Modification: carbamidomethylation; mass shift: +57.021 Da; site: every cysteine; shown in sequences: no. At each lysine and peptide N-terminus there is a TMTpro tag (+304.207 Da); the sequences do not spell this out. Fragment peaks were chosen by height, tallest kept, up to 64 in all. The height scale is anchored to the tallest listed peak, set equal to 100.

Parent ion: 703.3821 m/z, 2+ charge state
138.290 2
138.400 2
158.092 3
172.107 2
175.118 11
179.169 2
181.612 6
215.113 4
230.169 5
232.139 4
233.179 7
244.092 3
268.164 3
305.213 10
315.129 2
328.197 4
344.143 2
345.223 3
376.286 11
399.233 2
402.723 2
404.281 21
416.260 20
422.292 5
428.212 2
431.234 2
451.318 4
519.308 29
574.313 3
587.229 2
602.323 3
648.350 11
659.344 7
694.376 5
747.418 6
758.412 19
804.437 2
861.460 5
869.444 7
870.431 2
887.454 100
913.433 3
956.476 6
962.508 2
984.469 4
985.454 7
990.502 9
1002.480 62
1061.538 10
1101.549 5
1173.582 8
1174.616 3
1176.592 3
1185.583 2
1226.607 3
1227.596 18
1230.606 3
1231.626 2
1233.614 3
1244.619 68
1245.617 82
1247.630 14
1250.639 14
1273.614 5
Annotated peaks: y(1)-NH3 158.09, y(1) 175.12, y(2)-NH3 215.11, y(2) 232.14, int. GGE 244.09, cleaved tag 305.21, int. GGEA 315.13, y(3)-NH3 328.20, int. DEV 344.14, y(3) 345.22, a(1) 376.29, y(4)-NH3 399.23, b(1) 404.28, y(4) 416.26, b(2) 519.31, y(6) 602.32, b(3) 648.35, y(7) 659.34, p-H2O^2 694.38, b(4) 747.42, y(8) 758.41, b(5) 804.44, b(6) 861.46, y(9)-H2O 869.44, y(9)-NH3 870.43, y(9) 887.45, a(7) 962.51, y(10)-H2O 984.47, y(10)-NH3 985.45, b(7) 990.50, y(10) 1002.48, b(8) 1061.54, b(9) 1174.62
Candidates, best first:
1. VDEVGGEALGR [99%]
Modifications: only the fixed ones | Molecular formula: C53[13C]7H101N15[15N]2O21 | Calculated monoisotopic mass: 1404.7533 Da | Explained intensity: 58% | Bond coverage: 10 of 10 | Order taken from the database: none

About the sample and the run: Biological source: Homo sapiens. Conditions of this sample: material: Merkel cell carcinoma cells. The protease used was trypsin. MS2 spectra: HCD, acquired on Orbitrap Eclipse.